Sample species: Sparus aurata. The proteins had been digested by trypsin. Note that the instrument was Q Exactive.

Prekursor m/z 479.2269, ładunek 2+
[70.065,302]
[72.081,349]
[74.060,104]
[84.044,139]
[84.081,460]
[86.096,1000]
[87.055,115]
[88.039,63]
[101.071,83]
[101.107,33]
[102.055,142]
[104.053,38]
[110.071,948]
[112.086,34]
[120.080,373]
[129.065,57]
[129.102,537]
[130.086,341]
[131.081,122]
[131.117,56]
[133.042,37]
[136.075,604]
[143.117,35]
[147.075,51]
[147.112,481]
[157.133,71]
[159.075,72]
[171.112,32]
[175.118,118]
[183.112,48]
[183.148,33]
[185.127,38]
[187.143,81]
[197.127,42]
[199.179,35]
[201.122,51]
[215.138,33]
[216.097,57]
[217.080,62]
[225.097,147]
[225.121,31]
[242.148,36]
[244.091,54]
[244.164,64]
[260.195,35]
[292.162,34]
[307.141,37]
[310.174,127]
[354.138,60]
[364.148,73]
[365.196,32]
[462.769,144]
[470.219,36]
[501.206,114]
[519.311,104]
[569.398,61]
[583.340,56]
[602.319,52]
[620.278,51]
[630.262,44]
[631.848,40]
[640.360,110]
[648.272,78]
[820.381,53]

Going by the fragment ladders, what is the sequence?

The neutral mass of the precursor (m/z 479.2269, 2+) is 956.439 Da.

y ladder as read from the C-terminus, with water plus a proton (19.018) as the base:
y1 147.112: +128.094 = K
y2 310.174: +163.062 = Y
y? 820.381: +510.207 = residues left unassigned
Subtracting the last y ion from MH+: 137.07 = H

For the b series, read from the N-terminus and start from a proton (1.007):
b2 225.097: +224.090 = perhaps H + S (order unknown)
b3 354.138: +129.041 = E
b4 501.206: +147.068 = F
b5 648.272: +147.066 = F
Gap from the last b ion to MH+ - H2O: 291.16 = perhaps K + Y (order unknown)

The complement of y 820.381 lies 87.02 from b 225.097: S

Result: HSEFFYK, 956.439 Da (calculated).

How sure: confident, 99%
Labelled peaks: 147.11 -> y1 | 310.17 -> y2 | 820.38 -> y6 | 225.10 -> b2 | 354.14 -> b3 | 501.21 -> b4 | 648.27 -> b5 | 129.10 -> y1-H2O | 130.09 -> y1-NH3 | 292.16 -> y2-H2O | 630.26 -> b5-H2O | 620.28 -> a5 | 470.22 -> precursor-H2O(2+) | 364.15 -> internal SEF | 84.04 -> E-H2O immonium | 84.08 -> K-NH3 immonium | 101.11 -> K immonium | 102.06 -> E immonium | 110.07 -> H immonium | 120.08 -> F immonium | 136.08 -> Y immonium